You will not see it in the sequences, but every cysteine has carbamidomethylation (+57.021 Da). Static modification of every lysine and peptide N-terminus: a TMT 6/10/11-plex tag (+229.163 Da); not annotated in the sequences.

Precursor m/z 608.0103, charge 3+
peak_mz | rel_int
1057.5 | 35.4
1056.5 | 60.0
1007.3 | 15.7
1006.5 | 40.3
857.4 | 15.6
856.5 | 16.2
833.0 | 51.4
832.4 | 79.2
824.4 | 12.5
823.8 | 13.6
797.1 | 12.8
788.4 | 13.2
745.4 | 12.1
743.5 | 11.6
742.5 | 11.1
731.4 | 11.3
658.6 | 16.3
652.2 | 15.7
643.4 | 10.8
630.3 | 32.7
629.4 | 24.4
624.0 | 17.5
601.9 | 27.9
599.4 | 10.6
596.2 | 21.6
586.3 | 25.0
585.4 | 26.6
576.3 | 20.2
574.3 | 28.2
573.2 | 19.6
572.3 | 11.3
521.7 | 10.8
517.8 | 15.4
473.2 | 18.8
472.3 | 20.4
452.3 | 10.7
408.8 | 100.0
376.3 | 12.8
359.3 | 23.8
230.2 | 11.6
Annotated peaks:
- 576.3: y5
- 788.4: y7 +LV
- 1006.5: y9 +SM
- 408.8: b3++ +KND
- 452.3: b4++ +S
- 517.8: b5++ +M
- 574.3: b6++ +L
- 624.0: b7++ +V
- 652.2: b8++ +G
- 745.4: b9++ +W
- 824.4: b11++ +AS
- 643.4: b8-H2O++
- 1007.3: y9 isotope
Leading candidate: KNDSMLVGWASR (confidence 99%)
Modified residues: only the fixed ones | Formula: C74[13C]8H134N20[15N]2O22S | Bonds covered: 8 of 11 | Protein: Cardiolipin synthase A (clsA, Q8XCC6) | Location: 371-382 | Organism: Escherichia coli | Neutral mass: 1821.009 Da | Stretches of unproven order: K1-D3, A10-S11

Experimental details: The sample was prepared from Escherichia coli. enzyme=trypsin. Recorded with CID fragmentation (instrument: Orbitrap Fusion). MS2 resolution: low (0.5 m/z tolerance).